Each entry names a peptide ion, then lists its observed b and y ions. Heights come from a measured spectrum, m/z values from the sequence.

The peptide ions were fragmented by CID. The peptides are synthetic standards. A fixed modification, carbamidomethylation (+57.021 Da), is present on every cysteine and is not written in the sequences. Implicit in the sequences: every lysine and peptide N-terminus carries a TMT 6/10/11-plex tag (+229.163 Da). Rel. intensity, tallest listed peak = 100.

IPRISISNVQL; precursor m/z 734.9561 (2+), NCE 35
picco 260.16: 2 y2
picco 343.25: 14 b1
picco 440.31: 3 b2
picco 498.82: 1 b7^2+
picco 555.85: 14 b8^2+
picco 596.41: 4 b3
picco 605.38: 27 b9^2+
picco 669.41: 100 b10^2+
picco 709.49: 1 b4
picco 796.52: 1 b5
picco 909.61: 4 b6
picco 996.64: 3 b7
picco 1110.68: 8 b8
picco 1126.66: 31 y10
picco 1209.75: 13 b9

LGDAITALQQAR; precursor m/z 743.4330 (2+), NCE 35
picco 343.25: 8 b1
picco 374.21: 1 y3
picco 400.28: 5 b2
picco 502.27: 3 y4
picco 515.30: 81 b3
picco 586.34: 13 b4
picco 615.36: 4 y5
picco 686.39: 7 y6
picco 699.42: 15 b5
picco 787.44: 18 y7
picco 800.47: 7 b6
picco 871.51: 16 b7
picco 900.53: 12 y8
picco 971.56: 100 y9
picco 984.59: 13 b8
picco 1086.59: 5 y10
picco 1112.65: 8 b9
picco 1143.61: 26 y11
picco 1240.71: 3 b10
picco 1311.75: 6 b11

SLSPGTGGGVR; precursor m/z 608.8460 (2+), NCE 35
picco 175.12: 4 y1
picco 274.19: 1 y2
picco 317.20: 41 b1
picco 331.21: 2 y3
picco 388.23: 4 y4
picco 430.29: 43 b2
picco 445.25: 8 y5
picco 517.32: 100 b3
picco 546.30: 5 y6
picco 603.32: 4 y7
picco 671.39: 11 b5
picco 700.37: 97 y8
picco 772.44: 14 b6
picco 787.41: 67 y9
picco 829.46: 11 b7
picco 886.48: 14 b8
picco 900.49: 40 y10
picco 943.50: 32 b9
picco 1042.57: 34 b10

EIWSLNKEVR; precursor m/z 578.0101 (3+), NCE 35
picco 175.12: 3 y1
picco 274.19: 18 y2
picco 359.21: 3 b1
picco 472.30: 4 b2
picco 537.83: 2 y7^2+
picco 630.87: 4 y8^2+
picco 658.38: 2 b3
picco 665.40: 12 b7^2+
picco 687.41: 9 y9^2+
picco 729.92: 100 b8^2+
picco 745.41: 3 b4
picco 779.46: 19 b9^2+
picco 858.49: 2 b5
picco 987.61: 1 y6

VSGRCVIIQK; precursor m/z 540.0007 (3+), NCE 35
picco 188.64: 1 y1^2+
picco 309.21: 2 y3^2+
picco 315.20: 14 b4^2+
picco 329.24: 7 b1
picco 365.75: 1 y4^2+
picco 376.28: 25 y1
picco 395.22: 6 b5^2+
picco 415.29: 1 y5^2+
picco 416.27: 2 b2
picco 444.75: 7 b6^2+
picco 473.29: 4 b3
picco 495.30: 1 y6^2+
picco 501.29: 12 b7^2+
picco 504.33: 32 y2
picco 557.83: 8 b8^2+
picco 573.35: 1 y7^2+
picco 601.87: 3 y8^2+
picco 617.42: 33 y3
picco 621.86: 16 b9^2+
picco 629.39: 2 b4
picco 645.38: 30 y9^2+
picco 730.50: 100 y4
picco 829.57: 5 y5
picco 888.49: 1 b6
picco 989.60: 4 y6
picco 1001.58: 3 b7
picco 1114.66: 3 b8
picco 1242.72: 1 b9

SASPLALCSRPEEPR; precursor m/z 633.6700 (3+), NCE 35
picco 272.17: 19 y2
picco 401.21: 2 y3
picco 475.27: 1 b3
picco 685.41: 1 b5
picco 749.90: 8 b12^2+
picco 756.45: 3 b6
picco 814.42: 100 b13^2+
picco 862.95: 2 b14^2+
picco 869.53: 1 b7
picco 870.44: 2 y7

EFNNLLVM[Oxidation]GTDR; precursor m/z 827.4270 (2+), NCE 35
picco 290.15: 3 y2
picco 359.21: 36 b1
picco 391.19: 3 y3
picco 448.22: 19 y4
picco 506.28: 19 b2
picco 595.25: 17 y5
picco 620.32: 21 b3
picco 648.32: 2 y11^2+
picco 694.32: 19 y6
picco 734.37: 40 b4
picco 807.40: 26 y7
picco 847.45: 47 b5
picco 920.49: 16 y8
picco 960.54: 84 b6
picco 1034.53: 14 y9
picco 1059.60: 100 b7
picco 1148.57: 19 y10
picco 1206.64: 24 b8
picco 1263.66: 5 b9
picco 1295.64: 40 y11
picco 1364.71: 3 b10
picco 1479.74: 76 b11

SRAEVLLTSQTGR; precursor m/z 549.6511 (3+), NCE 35
picco 175.12: 7 y1
picco 232.14: 3 y2
picco 237.16: 12 b2^2+
picco 272.67: 4 b3^2+
picco 317.20: 3 b1
picco 325.17: 1 y6^2+
picco 333.19: 8 y3
picco 337.20: 60 b4^2+
picco 381.71: 4 y7^2+
picco 386.73: 23 b5^2+
picco 438.25: 1 y8^2+
picco 443.27: 66 b6^2+
picco 461.25: 13 y4
picco 473.30: 2 b2
picco 487.79: 2 y9^2+
picco 499.81: 43 b7^2+
picco 587.82: 1 y11^2+
picco 593.85: 13 b9^2+
picco 649.33: 100 y6
picco 657.88: 24 b10^2+
picco 673.38: 5 b4
picco 708.41: 10 b11^2+
picco 736.92: 26 b12^2+
picco 762.41: 40 y7
picco 772.45: 7 b5
picco 875.49: 16 y8
picco 885.54: 13 b6
picco 974.56: 14 y9
picco 998.62: 5 b7
picco 1099.67: 1 b8
picco 1103.61: 1 y10
picco 1174.64: 3 y11
picco 1186.70: 1 b9